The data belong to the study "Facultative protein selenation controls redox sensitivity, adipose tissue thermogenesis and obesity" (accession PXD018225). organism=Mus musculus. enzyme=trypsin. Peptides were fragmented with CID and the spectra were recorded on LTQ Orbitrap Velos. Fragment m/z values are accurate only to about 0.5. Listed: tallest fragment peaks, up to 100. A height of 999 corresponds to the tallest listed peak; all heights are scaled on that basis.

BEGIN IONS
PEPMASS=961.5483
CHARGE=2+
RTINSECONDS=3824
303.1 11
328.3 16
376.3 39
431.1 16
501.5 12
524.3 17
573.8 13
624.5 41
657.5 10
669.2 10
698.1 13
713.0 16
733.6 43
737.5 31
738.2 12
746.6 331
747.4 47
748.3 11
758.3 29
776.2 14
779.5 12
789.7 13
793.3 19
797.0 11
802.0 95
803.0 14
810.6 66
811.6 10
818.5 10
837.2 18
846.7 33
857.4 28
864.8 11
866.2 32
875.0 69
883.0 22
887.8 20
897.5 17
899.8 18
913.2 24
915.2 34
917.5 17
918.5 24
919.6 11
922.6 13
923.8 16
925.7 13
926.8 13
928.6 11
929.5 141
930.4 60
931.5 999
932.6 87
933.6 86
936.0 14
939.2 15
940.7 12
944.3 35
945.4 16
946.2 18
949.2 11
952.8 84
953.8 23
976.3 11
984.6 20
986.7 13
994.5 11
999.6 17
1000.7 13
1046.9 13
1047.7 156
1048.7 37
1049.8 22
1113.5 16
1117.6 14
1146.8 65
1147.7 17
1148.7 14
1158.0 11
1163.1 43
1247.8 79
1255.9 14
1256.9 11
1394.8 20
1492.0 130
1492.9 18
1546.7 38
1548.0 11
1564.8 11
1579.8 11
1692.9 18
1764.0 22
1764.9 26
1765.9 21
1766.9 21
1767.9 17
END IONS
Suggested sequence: (+42.01)-MEQPFTVNSLK(+229.16)K(+229.16) (confident, 99%)
Monoisotopic mass: 1921.0749 Da
Bonds covered: 9 of 11
Protein: AMSH-like protease (Stambpl1, Q76N33)
Neutral mass: 1921.082 Da
Fragment matches:
y9++	746.6
y5	1047.7
y9	1492.0
y10-H2O++ or y10-NH3++	802.0
parent-H2O++	952.8
y7	1247.8
y11++	875.0
y10++	810.6
y6	1146.8
y2	733.6
y7++	624.5
y1	376.3
b11	1546.7
y5 M+1	1048.7
y3	846.7
y11-H2O++	866.2
y9-H2O++	737.5
b6-H2O	758.3
b7-H2O	857.4
y9 M+1	1492.9
y6 M+1	1147.7